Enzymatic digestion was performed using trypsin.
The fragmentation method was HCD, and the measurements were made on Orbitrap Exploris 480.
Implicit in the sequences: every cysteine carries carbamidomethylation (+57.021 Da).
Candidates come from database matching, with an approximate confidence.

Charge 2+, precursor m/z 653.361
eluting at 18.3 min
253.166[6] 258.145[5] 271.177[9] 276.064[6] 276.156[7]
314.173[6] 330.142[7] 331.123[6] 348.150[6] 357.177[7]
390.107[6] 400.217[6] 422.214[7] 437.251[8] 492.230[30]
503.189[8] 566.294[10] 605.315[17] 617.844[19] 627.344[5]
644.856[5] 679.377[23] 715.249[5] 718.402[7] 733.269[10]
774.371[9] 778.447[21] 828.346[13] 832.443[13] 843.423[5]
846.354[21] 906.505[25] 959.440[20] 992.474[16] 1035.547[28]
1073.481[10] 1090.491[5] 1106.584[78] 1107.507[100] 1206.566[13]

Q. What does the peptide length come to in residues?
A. A total of 11 residues.

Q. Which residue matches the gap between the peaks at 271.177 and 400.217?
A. With a residue mass of 129.043, glutamate (E) matches the gap of 129.040.

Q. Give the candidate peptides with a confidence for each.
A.
- AKAEQVLEVYR (confidence 0.99)

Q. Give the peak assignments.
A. 1106.584 = y9; 1035.547 = y8; 906.505 = y7; 679.377 = y5; 778.447 = y6; 617.844 = y10^2+; 566.294 = y4; 271.177 = b3; 437.251 = y3; 357.177 = EQV internal; 314.173 = b6^2+; 253.166 = b3-H2O; 400.217 = b4; 627.344 = b6
Likely interfering peptide: VVDCNLISEEK [z=2] - 276.156 = y2; 492.230 = y4; 605.315 = y5; 718.402 = y6; 832.443 = y7; 992.474 = y8; 1206.566 = y10